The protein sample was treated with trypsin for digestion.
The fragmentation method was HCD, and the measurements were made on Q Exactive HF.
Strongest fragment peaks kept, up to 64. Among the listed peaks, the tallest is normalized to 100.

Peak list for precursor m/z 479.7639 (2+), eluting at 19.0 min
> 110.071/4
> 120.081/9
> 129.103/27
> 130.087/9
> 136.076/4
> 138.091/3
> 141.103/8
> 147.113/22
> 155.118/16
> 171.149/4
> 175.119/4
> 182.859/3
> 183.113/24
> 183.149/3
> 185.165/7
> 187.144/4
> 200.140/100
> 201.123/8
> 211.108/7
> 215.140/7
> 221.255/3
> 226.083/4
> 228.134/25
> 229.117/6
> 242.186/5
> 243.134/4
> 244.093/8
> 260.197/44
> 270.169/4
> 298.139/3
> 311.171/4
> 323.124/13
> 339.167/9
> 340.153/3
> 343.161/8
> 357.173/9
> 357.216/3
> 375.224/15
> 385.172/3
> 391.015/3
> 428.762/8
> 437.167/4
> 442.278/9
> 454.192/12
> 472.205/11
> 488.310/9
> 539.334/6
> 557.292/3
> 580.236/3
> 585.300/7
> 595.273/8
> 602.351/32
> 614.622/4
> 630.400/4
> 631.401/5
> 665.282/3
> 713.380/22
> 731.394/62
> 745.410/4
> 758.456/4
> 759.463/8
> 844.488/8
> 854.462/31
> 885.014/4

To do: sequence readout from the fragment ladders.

With m/z 479.7639 and charge 2+, the precursor has a neutral mass of 957.513 Da.

y series, read from the C-terminus, beginning at water plus a proton (19.018):
y1 147.113: +128.095 = K
y2 260.197: +113.084 = L/I
y3 375.224: +115.027 = D
y4 488.310: +113.086 = L/I
y5 602.351: +114.041 = N
y6 731.394: +129.043 = E
What is left from the last y ion to MH+: 227.13 = a gap that may be A + R, or L/I + N, or Q + V (this step gives no order)

We read the b series from the N-terminus, starting from a proton (1.007):
b2 228.134: +227.127 = a gap that may be A + R, or L/I + N, or Q + V (this step gives no order)
b3 357.173: +129.039 = E

That gives [227.127]ENLDLK; these steps do not settle the rest. Mass does not tell L from I, so L stands for either.

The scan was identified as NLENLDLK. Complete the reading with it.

227.127 = NL (calculated 227.127)
Peptide mass: 957.513 Da (calculated).

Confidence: 0.99
Peak annotations: y1 = 147.11; y2 = 260.20; y3 = 375.22; y4 = 488.31; y5 = 602.35; y6 = 731.39; b2 = 228.13; b3 = 357.17; y1-18 = 129.10; y1-17 = 130.09; y2-18 = 242.19; y3-18 = 357.22; y6-18 = 713.38; b2-17 = 211.11; b3-18 = 339.17; b3-17 = 340.15; b4-17 = 454.19; a2 = 200.14; internal LD-28 = 201.12; internal LE-28 = 215.14; internal EN-18 = 226.08; internal LD = 229.12; internal LE = 243.13; internal EN = 244.09; internal NLD = 343.16; internal ENLD = 472.21